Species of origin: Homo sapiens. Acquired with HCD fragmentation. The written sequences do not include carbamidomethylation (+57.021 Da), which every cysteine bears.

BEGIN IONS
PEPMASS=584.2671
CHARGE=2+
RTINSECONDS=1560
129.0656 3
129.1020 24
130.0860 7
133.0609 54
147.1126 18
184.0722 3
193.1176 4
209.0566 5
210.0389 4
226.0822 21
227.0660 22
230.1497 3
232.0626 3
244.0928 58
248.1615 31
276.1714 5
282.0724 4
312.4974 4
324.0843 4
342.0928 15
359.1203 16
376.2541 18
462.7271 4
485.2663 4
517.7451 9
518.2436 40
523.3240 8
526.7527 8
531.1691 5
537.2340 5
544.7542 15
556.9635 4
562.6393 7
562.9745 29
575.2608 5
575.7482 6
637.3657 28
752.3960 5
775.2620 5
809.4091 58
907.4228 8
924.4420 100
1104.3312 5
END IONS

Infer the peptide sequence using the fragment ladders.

For precursor m/z 584.2671 and charge 2+: neutral mass 1166.520 Da.

y series, read from the C-terminus, beginning at water plus a proton (19.018):
y1 147.1126: +128.0948 = K
y2 248.1615: +101.0489 = T
y3 376.2541: +128.0926 = K
y4 523.3240: +147.0699 = F
y5 637.3657: +114.0417 = N
y6 752.3960: +115.0303 = D
y7 809.4091: +57.0131 = G
y8 924.4420: +115.0329 = D
Spacing between the final y ion and MH+: 243.08 = a gap consistent with D + Q, or E + N, or G + W

Here is the b series, read from the N-terminus and starting from a proton (1.007):
b2 244.0928: +243.0855 = a gap consistent with D + Q, or E + N, or G + W
b3 359.1203: +115.0275 = D
b5 531.1691: +172.0488 = a gap consistent with D + G

Reading, N- to C-terminus: [243.0855]DGDNFKTK (unresolved stretches are given as masses).

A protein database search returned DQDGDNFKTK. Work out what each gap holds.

243.0855 Da is DQ, whose residues add up to 243.086.
Its calculated mass is 1166.520 Da, and the precursor gives 1166.520.

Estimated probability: 99%
Assigned peaks: 147.1126 y1, 248.1615 y2, 376.2541 y3, 523.3240 y4, 637.3657 y5, 752.3960 y6, 809.4091 y7, 924.4420 y8, 462.7271 y8^2, 526.7527 y9^2, 244.0928 b2, 359.1203 b3, 531.1691 b5, 129.1020 y1-H2O, 130.0860 y1-NH3, 230.1497 y2-H2O, 907.4228 y8-NH3, 517.7451 y9-H2O^2, 518.2436 y9-NH3^2, 226.0822 b2-H2O, 227.0660 b2-NH3, 342.0928 b3-NH3, 775.2620 b7-NH3, 575.2608 precursor-H2O^2, 575.7482 precursor-NH3^2, 276.1714 int(FK)